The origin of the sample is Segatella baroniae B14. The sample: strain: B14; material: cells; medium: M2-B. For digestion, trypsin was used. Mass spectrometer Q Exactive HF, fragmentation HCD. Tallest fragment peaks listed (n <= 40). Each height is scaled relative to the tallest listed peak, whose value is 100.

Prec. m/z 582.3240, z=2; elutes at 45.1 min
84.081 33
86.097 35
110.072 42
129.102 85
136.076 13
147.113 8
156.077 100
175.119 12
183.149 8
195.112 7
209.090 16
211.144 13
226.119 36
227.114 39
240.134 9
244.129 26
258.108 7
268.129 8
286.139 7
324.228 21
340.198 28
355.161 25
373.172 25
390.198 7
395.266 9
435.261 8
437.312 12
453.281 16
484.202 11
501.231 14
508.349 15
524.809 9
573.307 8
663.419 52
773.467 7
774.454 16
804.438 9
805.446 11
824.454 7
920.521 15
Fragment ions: y1 +H at 156.077, y2 +A at 227.114, y3 +L at 340.198, y4 +I at 453.281, y6 +PI at 663.419, y8 +EQ at 920.521, y9++ +K at 524.809, b2 +DK at 244.129, b3 +E at 373.172, b4 +Q at 501.231, b7 +PII at 824.454, y7-NH3 at 774.454, b2-H2O at 226.119, b3-H2O at 355.161, b4-NH3 at 484.202, int(PI-CO) at 183.149, int(PI) at 211.144, int(EQ) at 258.108, int(PII) at 324.228, int(PIIL) at 437.312, int(PIILA) at 508.349, Imm-K-NH3 at 84.081, Imm-L/I at 86.097, Imm-H at 110.072
Top hit: DKEQPIILAH (99%)
PTMs: none | Molecular formula: C52H86N14O16 | Monoisotopic mass: 1162.6346 Da | Precursor mass error: -1.0 ppm | Backbone bonds with an ion: 8 of 9 | Neutral mass: 1162.633 Da